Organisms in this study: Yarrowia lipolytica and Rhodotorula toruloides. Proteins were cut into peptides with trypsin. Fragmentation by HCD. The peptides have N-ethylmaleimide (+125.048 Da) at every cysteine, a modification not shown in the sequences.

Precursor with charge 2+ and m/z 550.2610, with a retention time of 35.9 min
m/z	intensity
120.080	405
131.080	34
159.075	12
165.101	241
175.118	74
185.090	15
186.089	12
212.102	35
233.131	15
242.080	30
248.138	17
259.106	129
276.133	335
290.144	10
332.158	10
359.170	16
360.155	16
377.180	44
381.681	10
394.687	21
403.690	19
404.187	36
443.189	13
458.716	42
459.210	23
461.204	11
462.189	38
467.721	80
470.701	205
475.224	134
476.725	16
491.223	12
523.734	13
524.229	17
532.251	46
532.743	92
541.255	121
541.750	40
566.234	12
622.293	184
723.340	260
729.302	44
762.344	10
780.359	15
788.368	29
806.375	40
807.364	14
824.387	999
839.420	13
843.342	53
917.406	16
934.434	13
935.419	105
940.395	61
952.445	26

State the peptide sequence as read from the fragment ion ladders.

With m/z 550.2610 and charge 2+, the precursor has a neutral mass of 1098.507 Da.

y series read C-terminus first; origin at water plus a proton (19.018):
y1 175.118: +156.100 = R
y2 290.144: +115.026 = D
y3 404.187: +114.043 = N
y4 475.224: +71.037 = A
y5 622.293: +147.069 = F
y6 723.340: +101.047 = T
y7 824.387: +101.047 = T
y8 952.445: +128.058 = Q
Last y ion to whole peptide (MH+): 147.07 = F

b series read N-terminus first; origin at a proton (1.007):
b2 276.133: +275.126 = perhaps F + Q, or K + M(+15.99) (order unknown)
b3 377.180: +101.047 = T

We match the spectrum to FQTTFANDR, calculated mass 1098.509 Da.

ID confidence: 0.99
Annotated peaks:
120.080,F immonium
175.118,y1
248.138,a2
259.106,b2-NH3
276.133,b2
290.144,y2
359.170,b3-H2O
360.155,b3-NH3
377.180,b3
403.690,y7-H2O++
404.187,y3
461.204,b4-NH3
467.721,y8-H2O++
475.224,y4
476.725,y8++
541.255,precursor-H2O++
541.750,precursor-NH3++
622.293,y5
723.340,y6
806.375,y7-H2O
807.364,y7-NH3
824.387,y7
934.434,y8-H2O
935.419,y8-NH3
952.445,y8